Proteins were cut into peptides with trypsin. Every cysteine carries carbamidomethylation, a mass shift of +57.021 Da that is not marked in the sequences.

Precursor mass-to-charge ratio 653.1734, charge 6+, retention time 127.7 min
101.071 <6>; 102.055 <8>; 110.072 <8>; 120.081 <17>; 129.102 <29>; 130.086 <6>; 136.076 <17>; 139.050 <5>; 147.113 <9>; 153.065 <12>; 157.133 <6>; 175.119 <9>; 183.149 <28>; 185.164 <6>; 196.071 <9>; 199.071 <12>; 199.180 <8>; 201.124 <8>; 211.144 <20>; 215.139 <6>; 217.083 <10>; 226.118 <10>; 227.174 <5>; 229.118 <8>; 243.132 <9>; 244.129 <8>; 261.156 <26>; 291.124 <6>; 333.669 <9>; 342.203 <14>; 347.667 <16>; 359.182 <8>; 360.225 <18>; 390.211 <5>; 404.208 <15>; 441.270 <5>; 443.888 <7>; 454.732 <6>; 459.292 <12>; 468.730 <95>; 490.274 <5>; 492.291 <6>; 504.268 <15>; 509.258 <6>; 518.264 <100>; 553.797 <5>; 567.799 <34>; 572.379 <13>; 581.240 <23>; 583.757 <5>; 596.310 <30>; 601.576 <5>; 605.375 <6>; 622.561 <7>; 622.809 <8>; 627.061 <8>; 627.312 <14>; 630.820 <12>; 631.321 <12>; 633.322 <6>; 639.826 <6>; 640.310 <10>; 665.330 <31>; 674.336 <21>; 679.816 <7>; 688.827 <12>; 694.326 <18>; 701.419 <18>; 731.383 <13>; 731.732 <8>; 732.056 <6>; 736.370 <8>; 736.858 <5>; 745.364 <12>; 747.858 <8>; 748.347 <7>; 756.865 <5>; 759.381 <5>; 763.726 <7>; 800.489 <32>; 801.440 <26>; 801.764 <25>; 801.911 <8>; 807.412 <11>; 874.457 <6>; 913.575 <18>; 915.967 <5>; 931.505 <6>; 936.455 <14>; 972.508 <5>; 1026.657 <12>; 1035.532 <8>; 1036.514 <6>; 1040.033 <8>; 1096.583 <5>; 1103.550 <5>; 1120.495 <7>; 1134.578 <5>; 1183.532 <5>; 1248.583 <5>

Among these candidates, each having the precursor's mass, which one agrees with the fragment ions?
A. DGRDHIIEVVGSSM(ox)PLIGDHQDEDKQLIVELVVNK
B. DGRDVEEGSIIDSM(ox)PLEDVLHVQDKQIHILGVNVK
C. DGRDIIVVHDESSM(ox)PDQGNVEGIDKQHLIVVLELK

A. The b and y ion matches total 27 for A, 3 for B and 1 for C.

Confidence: confident, 99%
Interpreted peaks: [(147.113, "y1 +K"), (261.156, "y2 +N"), (360.225, "y3 +V"), (459.292, "y4 +V"), (572.379, "y5 +L"), (701.419, "y6 +E"), (800.489, "y7 +V"), (913.575, "y8 +I"), (1026.657, "y9 +L"), (1040.033, "y18++"), (1096.583, "y19++ +I"), (731.383, "y19+++"), (801.440, "y21+++ +PL"), (581.240, "b5"), (291.124, "b5++"), (694.326, "b6 +I"), (347.667, "b6++"), (807.412, "b7 +I"), (404.208, "b7++"), (936.455, "b8 +E"), (468.730, "b8++"), (1035.532, "b9 +V"), (518.264, "b9++"), (567.799, "b10++ +V"), (596.310, "b11++ +G"), (639.826, "b12++ +S"), (756.865, "b14++ +SM(ox)"), (129.102, "y1-H2O"), (130.086, "y1-NH3"), (244.129, "y2-NH3"), (342.203, "y6-H2O++"), (509.258, "b9-H2O++"), (630.820, "b12-H2O++"), (674.336, "b13-H2O++"), (747.858, "b14-H2O++"), (748.347, "b14-NH3++"), (183.149, "internal PL-CO"), (199.180, "internal II-CO"), (201.124, "internal EV-CO"), (211.144, "internal PL"), (215.139, "internal IE-CO"), (227.174, "internal II"), (229.118, "internal EV"), (243.132, "internal IE"), (441.270, "internal IEVV"), (101.071, "Q immonium"), (102.055, "E immonium"), (110.072, "H immonium"), (631.321, "b12-H2O++ iso1")]